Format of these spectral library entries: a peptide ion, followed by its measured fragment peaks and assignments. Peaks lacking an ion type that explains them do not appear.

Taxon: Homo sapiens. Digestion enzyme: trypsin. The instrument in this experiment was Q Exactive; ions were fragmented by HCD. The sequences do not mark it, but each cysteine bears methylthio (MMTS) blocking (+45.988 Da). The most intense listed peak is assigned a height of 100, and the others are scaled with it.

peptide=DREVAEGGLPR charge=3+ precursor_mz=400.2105
```text
84.0450 ... 32 imm(E-H2O)
86.0971 ... 78 imm(L/I)
87.0560 ... 6 internal GG-CO
88.0400 ... 7 a1
102.0554 ... 63 imm(E)
112.0872 ... 11 imm(R-NH3)
115.0505 ... 13 internal GG
143.1178 ... 35 internal VA-CO
158.0925 ... 8 y1-NH3
171.1124 ... 13 internal VA
175.1190 ... 82 y1
201.0878 ... 13 internal AE
255.1450 ... 33 y2-NH3
272.1717 ... 100 y2
370.1725 ... 9 b7-H2O++
373.1845 ... 8 a3
383.1688 ... 6 b3-H2O
385.2584 ... 9 y3
442.2777 ... 26 y4
472.2513 ... 20 a4
499.2993 ... 95 y5
500.2459 ... 63 b4
543.2877 ... 25 a5
571.2839 ... 57 b5
610.3313 ... 27 y6-H2O
628.3405 ... 27 y6
672.3304 ... 5 a6
700.3208 ... 12 b6
814.3688 ... 6 b8
```
Posterior probability: 99%

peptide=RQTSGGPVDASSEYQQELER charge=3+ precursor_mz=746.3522
```text
159.0764 ... 10 internal AS
175.1192 ... 40 y1
187.0713 ... 8 internal DA
199.0713 ... 9 internal SE-H2O
217.0820 ... 10 internal SE
256.0930 ... 8 internal DAS-H2O
274.1036 ... 6 internal DAS
285.1674 ... 7 b2
292.1293 ... 13 internal YQ
304.1616 ... 35 y2
312.1555 ... 20 internal PVD
342.6750 ... 45 b7++
369.1785 ... 6 internal GPVD
386.2143 ... 10 b3
392.2092 ... 25 b8++
417.2460 ... 34 y3
440.7173 ... 9 b9-H2O++
449.7230 ... 62 b9++
473.2474 ... 12 b4
476.2316 ... 6 b10-H2O++
483.2400 ... 10 y7++
485.2418 ... 35 b10++
519.7526 ... 11 b11-H2O++
528.7585 ... 14 b11++
530.2680 ... 15 b5
546.2889 ... 35 y4
563.2689 ... 7 b12-H2O++
587.2903 ... 100 b6
627.7919 ... 17 b13-H2O++
656.3384 ... 6 y5-H2O
657.3216 ... 11 y5-NH3
674.3474 ... 66 y5
755.4169 ... 14 a8
783.4116 ... 57 b8
785.3859 ... 18 y6-NH3
802.4058 ... 63 y6
898.4377 ... 71 b9
948.4453 ... 7 y7-NH3
965.4692 ... 96 y7
969.4752 ... 38 b10
1038.4960 ... 7 b11-H2O
1056.5074 ... 22 b11
1077.4933 ... 7 y8-NH3
1094.5125 ... 42 y8
1125.5288 ... 9 b12-H2O
1143.5383 ... 7 b12
1163.5328 ... 6 y9-H2O
1164.5280 ... 8 y9-NH3
1181.5455 ... 49 y9
1268.5778 ... 39 y10
1272.5862 ... 32 b13
1339.6174 ... 10 y11
1435.6478 ... 8 b14
1436.6400 ... 10 y12-H2O
1454.6431 ... 14 y12
```
Posterior probability: 99%

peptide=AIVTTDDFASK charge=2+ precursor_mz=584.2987
```text
84.0815 ... 26 imm(K-NH3)
86.0971 ... 100 imm(L/I)
120.0812 ... 26 imm(F)
129.1026 ... 36 y1-H2O
130.0867 ... 14 y1-NH3
147.1130 ... 29 y1
157.1338 ... 65 a2
185.1286 ... 50 b2
234.1453 ... 18 y2
452.2495 ... 7 y4
682.3058 ... 7 y6
783.3497 ... 12 y7
884.3994 ... 29 y8
983.4653 ... 27 y9
```
Posterior probability: 99%

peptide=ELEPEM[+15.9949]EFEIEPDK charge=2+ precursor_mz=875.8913
```text
129.1027 ... 16 y1-H2O
130.0858 ... 11 y1-NH3
147.1128 ... 22 y1
199.1078 ... 15 internal EP-CO
213.0869 ... 7 internal PD
215.1391 ... 59 a2
225.1235 ... 25 b2-H2O
227.1029 ... 36 internal EP
243.1341 ... 42 b2
262.1389 ... 12 y2
277.0850 ... 8 internal EM[+15.9949]
354.1666 ... 8 b3-H2O
359.1926 ... 100 y3
372.1754 ... 11 b3
374.1388 ... 14 internal PEM[+15.9949]
470.2241 ... 21 y4-H2O
488.2362 ... 23 y4
503.1813 ... 13 internal EPEM[+15.9949]
601.3171 ... 15 y5
658.3047 ... 20 y11-CH4SO++
690.3045 ... 100 y11++
730.3619 ... 13 y6
779.2872 ... 13 internal PEM[+15.9949]EFE
1006.4727 ... 14 y8
1021.4108 ... 16 b8
1089.5071 ... 4 y9-CH4SO
1153.5117 ... 15 y9
1315.6091 ... 25 y11-CH4SO
1379.6073 ... 34 y11
```
Posterior probability: 99%